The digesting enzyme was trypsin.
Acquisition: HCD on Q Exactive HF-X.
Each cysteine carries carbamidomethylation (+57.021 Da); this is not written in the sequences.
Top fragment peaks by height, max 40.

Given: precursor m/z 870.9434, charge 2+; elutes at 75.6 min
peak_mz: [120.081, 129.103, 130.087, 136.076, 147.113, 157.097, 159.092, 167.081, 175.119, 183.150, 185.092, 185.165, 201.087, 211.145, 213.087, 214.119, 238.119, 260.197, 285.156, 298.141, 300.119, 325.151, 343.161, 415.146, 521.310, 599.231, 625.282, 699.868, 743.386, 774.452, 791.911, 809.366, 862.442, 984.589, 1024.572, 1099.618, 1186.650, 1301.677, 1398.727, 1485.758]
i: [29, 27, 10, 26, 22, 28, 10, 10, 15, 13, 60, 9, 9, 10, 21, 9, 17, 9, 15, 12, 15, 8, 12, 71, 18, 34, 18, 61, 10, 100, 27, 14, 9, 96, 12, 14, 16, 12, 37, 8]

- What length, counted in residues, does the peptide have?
  17 residues in total.

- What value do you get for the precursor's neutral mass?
  (m/z − 1.00728) × 2 = 1739.872 Da.

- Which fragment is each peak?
  y1 (147.113), y2 (260.197), y4 (521.310), y7 (774.452), y9 (984.589), y10 (1099.618), y11 (1186.650), y12 (1301.677), y13 (1398.727), y13^2+ (699.868), y14 (1485.758), y14^2+ (743.386), y15^2+ (791.911), b4 (343.161), y1-H2O (129.103), y1-NH3 (130.087), b3-H2O (238.119), b4-H2O (325.151), internal GV (157.097), internal PS-H2O (167.081), internal PL-CO (183.150), internal PS (185.092), internal PL (211.145), internal PD (213.087), internal VN (214.119), internal SPD (300.119), internal PDSD (415.146), internal PSPDSD (599.231), internal PDSDPL (625.282), imm. F (120.081)

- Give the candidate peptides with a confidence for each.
    GTPSPDSDPLPGVNFLK, probability 99%

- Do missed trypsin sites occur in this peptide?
  None.

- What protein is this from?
  Uncharacterized Protein (Esi_0271_0039, D8LJU3), residues 55 to 71.

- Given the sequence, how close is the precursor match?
  The m/z calculates to 870.9438, so the error is -0.4 ppm.